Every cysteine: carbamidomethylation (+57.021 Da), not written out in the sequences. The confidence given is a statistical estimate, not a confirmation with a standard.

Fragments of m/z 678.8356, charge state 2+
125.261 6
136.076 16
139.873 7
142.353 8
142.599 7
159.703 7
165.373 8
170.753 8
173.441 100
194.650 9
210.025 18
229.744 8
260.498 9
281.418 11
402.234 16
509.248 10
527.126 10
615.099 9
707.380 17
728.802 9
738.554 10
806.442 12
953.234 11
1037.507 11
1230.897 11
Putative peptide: YGVACVAFSPSAK (prob. 0.90)
Formula: C61H93N15O18S
Cleavages seen: 4 of 12
Protein: Mitogen-activated protein kinase-binding protein 1 (Mapkbp1, Q6NS57)
Precursor neutral mass: 1355.657 Da
Residues whose order the peaks leave open: Y1-V3, A4-C5, A7-S9, P10-K13
Peaks accounted for: 707.380 -> y7, 402.234 -> y4, 136.076 -> immonium Y, 806.442 -> y8, 1037.507 -> y10

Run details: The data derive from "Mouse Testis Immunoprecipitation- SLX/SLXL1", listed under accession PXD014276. The sample material stems from Mus musculus. Immunoprecipitation of SLX/SLXL1 from mouse testis lysate followed by mass spectrometry. Testes from wild type, Slx knockout, Slxl1 knockout and double knockout males were compared to identify interacting proteins. The sample: material: testis lysate; treatment: SLX/SLXL1 antibody immunoprecipitation. Digestion was done with trypsin. Note that fragmentation was by HCD.